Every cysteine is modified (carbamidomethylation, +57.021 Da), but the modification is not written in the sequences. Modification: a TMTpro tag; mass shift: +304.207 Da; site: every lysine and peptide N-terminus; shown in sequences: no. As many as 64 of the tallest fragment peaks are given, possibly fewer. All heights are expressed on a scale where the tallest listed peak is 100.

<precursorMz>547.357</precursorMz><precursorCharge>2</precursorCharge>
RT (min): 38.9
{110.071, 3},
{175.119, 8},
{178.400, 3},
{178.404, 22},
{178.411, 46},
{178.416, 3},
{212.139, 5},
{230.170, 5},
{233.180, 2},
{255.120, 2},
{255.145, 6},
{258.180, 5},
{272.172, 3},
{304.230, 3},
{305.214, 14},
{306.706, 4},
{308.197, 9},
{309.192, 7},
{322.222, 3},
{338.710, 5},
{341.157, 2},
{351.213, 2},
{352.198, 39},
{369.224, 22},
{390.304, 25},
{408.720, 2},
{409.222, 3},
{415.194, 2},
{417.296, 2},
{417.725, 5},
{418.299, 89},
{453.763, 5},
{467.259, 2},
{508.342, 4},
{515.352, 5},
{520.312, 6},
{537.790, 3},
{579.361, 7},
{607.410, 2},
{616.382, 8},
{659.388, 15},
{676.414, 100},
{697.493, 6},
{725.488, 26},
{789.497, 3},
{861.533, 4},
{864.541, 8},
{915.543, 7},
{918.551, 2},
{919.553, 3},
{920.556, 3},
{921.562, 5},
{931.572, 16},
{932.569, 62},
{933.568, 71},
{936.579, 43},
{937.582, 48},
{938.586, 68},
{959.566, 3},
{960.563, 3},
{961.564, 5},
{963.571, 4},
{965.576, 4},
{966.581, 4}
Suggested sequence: LPPLPPR
Probability correct: 95%
Chemical formula: C46[13C]7H89N11[15N]2O11
Monoisotopic mass: 1092.6980 Da
Share of listed intensity explained: 42%
Backbone bonds with an ion: 5 of 6
Fragment ions:
y1 175.119
y2 272.172
y3 369.224
y5 579.361
y6 676.414
y6 2+ 338.710
b1 418.299
b2 515.352
b4 725.488
y2-NH3 255.145
y3-H2O 351.213
y3-NH3 352.198
y6-NH3 659.388
a1 390.304
a4 697.493
internal PPL 308.197
intact tag 305.214

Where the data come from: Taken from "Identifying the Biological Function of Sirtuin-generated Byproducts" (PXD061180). Species: Homo sapiens. Conditions of this sample: strain: HCT116; material: cell lysate; extract: soluble fraction after 48-58 °C heat gradient; multiplexed treatments: water control, O-acetyl-ADP-ribose, ADP-ribose, nicotinamide, NAD, AMP (1 mM each). Proteolytic enzyme: trypsin. The measurements used Orbitrap Fusion Lumos as the mass spectrometer and HCD for fragmentation.